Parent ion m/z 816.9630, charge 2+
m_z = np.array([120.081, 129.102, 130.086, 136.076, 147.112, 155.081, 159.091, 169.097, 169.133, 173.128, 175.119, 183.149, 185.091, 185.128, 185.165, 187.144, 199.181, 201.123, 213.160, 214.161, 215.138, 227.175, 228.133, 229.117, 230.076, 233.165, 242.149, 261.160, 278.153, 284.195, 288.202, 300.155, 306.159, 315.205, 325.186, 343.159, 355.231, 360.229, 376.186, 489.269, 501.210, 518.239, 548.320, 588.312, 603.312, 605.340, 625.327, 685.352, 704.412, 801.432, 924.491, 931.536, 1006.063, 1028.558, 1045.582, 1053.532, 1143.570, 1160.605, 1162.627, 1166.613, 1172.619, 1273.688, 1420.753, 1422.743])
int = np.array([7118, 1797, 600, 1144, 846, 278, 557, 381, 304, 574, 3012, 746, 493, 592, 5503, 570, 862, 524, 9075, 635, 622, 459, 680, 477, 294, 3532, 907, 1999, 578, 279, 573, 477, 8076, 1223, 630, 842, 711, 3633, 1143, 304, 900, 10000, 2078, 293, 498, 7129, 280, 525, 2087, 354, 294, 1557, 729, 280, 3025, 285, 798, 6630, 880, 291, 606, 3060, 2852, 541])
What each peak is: 175.119 = y1, 288.202 = y2, 548.320 = y4, 605.340 = y5, 704.412 = y6, 931.536 = y8, 1045.582 = y9, 1160.605 = y10, 1273.688 = y11, 1420.753 = y12, 213.160 = b2, 360.229 = b3, 588.312 = y5-17, 801.432 = y7-17, 1143.570 = y10-17, 685.352 = b6-17, 185.165 = a2, 155.081 = int GP, 201.123 = int ID-28, 228.133 = int NL, 229.117 = int ID, 230.076 = int DN, 233.165 = int LF-28, 261.160 = int LF, 343.159 = int IDN, 376.186 = int FID, 489.269 = int LFID, 120.081 = F immonium, 136.076 = Y immonium, 214.161 = b2 M+1
Sequence: VLFIDNLNVGPYLR [99%]
Modified residues: none
Monoisotopic mass: 1631.9035 Da
Mass error: +4.8 ppm
Intensity explained: 65%
Bond coverage: 10 of 13
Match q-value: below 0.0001
Protein: DNA-directed RNA polymerase subunit beta (rpoB, Q1D7U3)
Protein positions: 357-370
Protein's organism: Myxococcus xanthus
Neutral mass: 1631.911 Da
Residues the ladder does not order: V1-L2, L7-N8, P11-Y12

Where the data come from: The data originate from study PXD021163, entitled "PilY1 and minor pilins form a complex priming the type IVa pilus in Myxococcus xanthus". The sample material stems from Myxococcus xanthus DK 1622. Conditions of this sample: strain: DK1622 derivative. Digestion was done with trypsin. Acquisition was done on Q Exactive.